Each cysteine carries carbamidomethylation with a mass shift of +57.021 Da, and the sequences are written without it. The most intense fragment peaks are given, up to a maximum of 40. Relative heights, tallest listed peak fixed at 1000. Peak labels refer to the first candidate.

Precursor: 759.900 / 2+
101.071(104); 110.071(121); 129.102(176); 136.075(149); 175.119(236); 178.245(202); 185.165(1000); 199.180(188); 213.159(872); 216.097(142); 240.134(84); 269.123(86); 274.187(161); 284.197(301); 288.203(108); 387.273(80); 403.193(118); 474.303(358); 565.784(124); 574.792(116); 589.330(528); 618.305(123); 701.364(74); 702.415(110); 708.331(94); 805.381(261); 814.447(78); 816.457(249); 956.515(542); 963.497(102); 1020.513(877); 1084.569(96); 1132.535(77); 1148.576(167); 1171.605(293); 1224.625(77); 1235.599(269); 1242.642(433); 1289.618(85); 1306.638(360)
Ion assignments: 175.12: y1 +R | 274.19: y2 +V | 387.27: y3 +I | 474.30: y4 +S | 589.33: y5 +D | 702.42: y6 +I | 816.46: y7 +N | 963.50: y8 +M[Oxidation] | 1020.51: y9 +G | 1148.58: y10 +Q | 574.79: y10(2+) | 1235.60: y11 +S | 618.31: y11(2+) | 1306.64: y12 +A | 213.16: b2 +VI | 284.20: b3 +A | 1132.54: b11 | 956.52: y9-CH4SO | 1084.57: y10-CH4SO | 565.78: y10-H2O(2+) | 1171.61: y11-CH4SO | 1242.64: y12-CH4SO | 1289.62: y12-NH3 | 701.36: y13-H2O(2+) | 185.17: a2 | 216.10: internal-SQ | 101.07: immonium Q
Ranked matches: {"VIASQGM[Oxidation]NIDSIVR": 0.99}
Explained intensity: 82%
Backbone bonds with an ion: 12 of 13
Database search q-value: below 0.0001
Precursor neutral mass: 1517.785 Da
Order not shown by the fragments: V1-I2

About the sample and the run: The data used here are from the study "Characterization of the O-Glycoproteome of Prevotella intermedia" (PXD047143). The specimen is from Prevotella intermedia ATCC 25611 = DSM 20706. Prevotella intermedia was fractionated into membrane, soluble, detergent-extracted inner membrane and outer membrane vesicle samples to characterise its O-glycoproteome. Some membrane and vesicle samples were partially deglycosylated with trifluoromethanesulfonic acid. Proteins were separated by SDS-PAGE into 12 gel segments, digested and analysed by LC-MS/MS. Digested with trypsin. Mass spectrometer used: Orbitrap Fusion Lumos.